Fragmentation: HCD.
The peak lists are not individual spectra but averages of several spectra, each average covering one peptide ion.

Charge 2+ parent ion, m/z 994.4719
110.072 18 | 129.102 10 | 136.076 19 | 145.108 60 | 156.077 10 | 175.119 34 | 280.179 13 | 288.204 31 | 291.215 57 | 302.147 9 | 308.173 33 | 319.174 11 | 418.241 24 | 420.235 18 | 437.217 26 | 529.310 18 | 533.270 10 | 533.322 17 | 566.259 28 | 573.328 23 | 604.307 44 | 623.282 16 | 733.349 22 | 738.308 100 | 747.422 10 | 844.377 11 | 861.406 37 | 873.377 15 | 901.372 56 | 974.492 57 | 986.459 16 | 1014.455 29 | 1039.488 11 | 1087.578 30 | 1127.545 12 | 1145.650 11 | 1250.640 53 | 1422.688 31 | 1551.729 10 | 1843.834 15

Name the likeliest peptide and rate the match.
[+144.1021]-YEEGDYIIQEGEVGSR (confidence 0.99)

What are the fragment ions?
imm. Y 136.08 | tag ion 145.11 | y1 175.12 | a1 280.18 | y3-NH3 302.15 | b1 308.17 | y3 319.17 | y4 418.24 | b2 437.22 | b3 566.26 | y6 604.31 | b4 623.28 | y7 733.35 | b5 738.31 | y8-NH3 844.38 | y8 861.41 | a6 873.38 | b6 901.37 | y9 974.49 | a7 986.46 | b7 1014.46 | y10 1087.58 | b8 1127.55 | y11 1250.64 | y13 1422.69 | y14 1551.73